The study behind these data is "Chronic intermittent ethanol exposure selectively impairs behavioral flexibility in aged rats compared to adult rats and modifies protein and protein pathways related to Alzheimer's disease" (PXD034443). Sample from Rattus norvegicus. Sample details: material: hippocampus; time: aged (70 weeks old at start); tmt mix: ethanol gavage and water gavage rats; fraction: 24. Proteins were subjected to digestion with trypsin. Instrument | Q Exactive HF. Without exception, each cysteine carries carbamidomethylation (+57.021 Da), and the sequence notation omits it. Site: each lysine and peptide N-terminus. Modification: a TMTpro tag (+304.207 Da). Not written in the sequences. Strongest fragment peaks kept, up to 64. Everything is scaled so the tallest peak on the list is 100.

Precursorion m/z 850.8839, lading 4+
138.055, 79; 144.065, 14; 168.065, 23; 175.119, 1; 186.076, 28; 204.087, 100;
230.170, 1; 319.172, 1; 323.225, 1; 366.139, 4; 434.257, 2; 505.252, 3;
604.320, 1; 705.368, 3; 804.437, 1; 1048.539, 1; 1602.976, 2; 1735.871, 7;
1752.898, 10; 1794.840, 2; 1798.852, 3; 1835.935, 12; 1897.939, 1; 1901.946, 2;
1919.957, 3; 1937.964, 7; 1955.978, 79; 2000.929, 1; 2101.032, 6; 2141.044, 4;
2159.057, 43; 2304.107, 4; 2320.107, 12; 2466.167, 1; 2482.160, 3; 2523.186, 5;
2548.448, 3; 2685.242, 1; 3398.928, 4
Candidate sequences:
1. ETWNN(HexNAc5Hex3Fuc1)VTVWGSR | 0.90
Elemental formula: C136[13C]7H223N25[15N]2O67 | Precursor mass error: +0.5 ppm | Intensity explained: 82% | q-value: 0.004 | Species: Rattus norvegicus | Observed mass: 3399.506 Da | Residues the ladder does not order: T2-N5, G10-S11
Peak annotations: 175.12 y1 +R; 319.17 y3 +GS; 505.25 y4 +W; 604.32 y5 +V; 705.37 y6 +T; 804.44 y7 +V; 434.26 b1 +E; 1048.54 b6; 138.06 HexNAc fragment oxonium; 144.07 HexNAc fragment oxonium; 168.07 HexNAc-2H2O oxonium; 186.08 HexNAc-H2O oxonium; 204.09 HexNAc oxonium; 366.14 HexHexNAc oxonium; 1752.90 Y0; 1955.98 Y1; 2159.06 Y2